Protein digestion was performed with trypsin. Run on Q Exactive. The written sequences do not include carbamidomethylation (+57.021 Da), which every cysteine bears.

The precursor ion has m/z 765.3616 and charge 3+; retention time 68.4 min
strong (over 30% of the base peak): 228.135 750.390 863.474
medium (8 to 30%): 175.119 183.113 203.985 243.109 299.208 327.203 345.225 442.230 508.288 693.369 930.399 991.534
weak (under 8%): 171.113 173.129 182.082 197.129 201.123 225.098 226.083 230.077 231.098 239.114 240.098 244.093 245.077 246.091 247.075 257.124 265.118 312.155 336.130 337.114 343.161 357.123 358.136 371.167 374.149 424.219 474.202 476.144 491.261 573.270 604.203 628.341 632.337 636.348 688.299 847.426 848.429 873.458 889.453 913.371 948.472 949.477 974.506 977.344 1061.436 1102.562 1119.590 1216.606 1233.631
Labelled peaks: y1 +R 175.119; y3 +GI 345.225; y4 +Y 508.288; y5 +Q 636.348; y6 +G 693.369; y7 +G 750.390; y8 +L 863.474; y9 +Q 991.534; y10 +Q 1119.590; y11 +N 1233.631; b3 +VGA 228.135; b4 +V 327.203; b5 +D 442.230; b6 +M 573.270; b7 +D 688.299; b9 +NQ 930.399; b10 +M 1061.436; y4-NH3 491.261; y9-NH3 974.506; y10-NH3 1102.562; y11-NH3 1216.606; b5-H2O 424.219; b9-NH3 913.371; a4 299.208; int. AV 171.113; int. DN 230.077; int. NQ 243.109; int. MN 246.091; int. DM 247.075; int. QQ 257.124; int. GAVD 343.161; int. DNQ 358.136; int. NQQ 371.167; int. NQM 374.149; int. DMDN 476.144
Best hit: VGAVDMDNQMNQQLGGQYGIR
Match confidence: almost certain
Molecular formula: C94H152N30O33S2
Intensity explained: 76%
Bond coverage: 16 of 20
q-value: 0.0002
Residues whose order the peaks leave open: V1-A3, N8-Q9, G19-I20